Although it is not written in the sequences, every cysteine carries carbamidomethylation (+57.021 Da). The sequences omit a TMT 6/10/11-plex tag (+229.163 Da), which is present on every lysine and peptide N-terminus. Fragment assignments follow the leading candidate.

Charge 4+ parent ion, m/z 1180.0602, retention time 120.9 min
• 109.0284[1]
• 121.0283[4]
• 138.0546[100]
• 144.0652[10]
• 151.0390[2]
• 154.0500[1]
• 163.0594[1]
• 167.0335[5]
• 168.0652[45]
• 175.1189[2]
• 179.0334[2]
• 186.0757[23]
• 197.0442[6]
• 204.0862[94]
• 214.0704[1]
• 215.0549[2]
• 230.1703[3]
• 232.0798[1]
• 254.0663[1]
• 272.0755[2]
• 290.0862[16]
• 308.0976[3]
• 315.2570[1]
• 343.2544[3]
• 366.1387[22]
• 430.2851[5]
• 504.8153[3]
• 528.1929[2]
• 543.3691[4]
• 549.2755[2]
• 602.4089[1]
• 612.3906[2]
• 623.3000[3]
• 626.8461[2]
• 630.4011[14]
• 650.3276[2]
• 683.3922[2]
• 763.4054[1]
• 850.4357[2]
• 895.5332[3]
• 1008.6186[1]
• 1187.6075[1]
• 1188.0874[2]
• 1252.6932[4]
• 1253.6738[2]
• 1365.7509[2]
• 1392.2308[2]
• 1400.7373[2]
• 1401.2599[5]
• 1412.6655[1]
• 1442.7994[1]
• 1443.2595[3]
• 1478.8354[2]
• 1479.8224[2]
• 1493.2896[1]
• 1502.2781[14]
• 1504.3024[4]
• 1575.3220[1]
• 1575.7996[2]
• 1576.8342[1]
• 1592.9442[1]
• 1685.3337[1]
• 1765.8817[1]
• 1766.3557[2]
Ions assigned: 138.05 HexNAc fragment oxonium, 144.07 HexNAc fragment oxonium, 168.07 HexNAc-2H2O oxonium, 175.12 y_1, 186.08 HexNAc-H2O oxonium, 204.09 HexNAc oxonium, 230.17 intact tag, 315.26 a_1, 343.25 b_1, 366.14 HexHexNAc oxonium, 430.29 b_2, 528.19 Hex2HexNAc oxonium, 543.37 b_3, 549.28 y_4, 602.41 a_4, 612.39 b_4-H2O, 623.30 internal-PPAIED, 630.40 b_4, 650.33 y_5, 763.41 y_6, 850.44 y_7, 895.53 b_7, 1008.62 b_8, 1252.69 b_10, 1575.32 Y1+Fuc(2+), 1765.88 Y4(2+)
ID: LSLSPPAIEDLLLSSNASLTCTLR with an N-glycan of about 1915 Da, composition not settled, taking the precursor as the M+2 isotope peak (90%)
Precursor neutral mass: 4716.212 Da

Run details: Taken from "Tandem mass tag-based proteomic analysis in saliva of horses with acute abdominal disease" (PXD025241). Species sampled: Equus caballus. Sample conditions: material: saliva; mixed conditions: acute abdominal disease and healthy horses with pooled internal standard. Digestion: trypsin. Spectrometer: Q Exactive Plus.